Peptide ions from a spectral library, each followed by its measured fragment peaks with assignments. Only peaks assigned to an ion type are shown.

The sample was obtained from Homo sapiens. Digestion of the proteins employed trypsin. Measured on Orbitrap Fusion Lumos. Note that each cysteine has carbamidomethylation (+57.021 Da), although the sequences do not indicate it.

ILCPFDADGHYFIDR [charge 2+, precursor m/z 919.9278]
175.118	46	y1
199.180	43	a2
227.175	31	b2
244.092	20	int ADG
290.143	11	y2
360.155	18	int PFD
387.210	32	b3
405.161	16	int CPF
550.300	23	y4
713.362	23	y5
726.831	50	y12++
798.334	18	y13-NH3++
806.843	20	y13++
807.347	22	y13++ isotope
907.441	54	y7
1022.474	21	y8
1093.501	51	y9
1208.528	24	y10
1355.603	25	y11
1452.656	100	y12
1612.693	18	y13
Estimated probability: 99%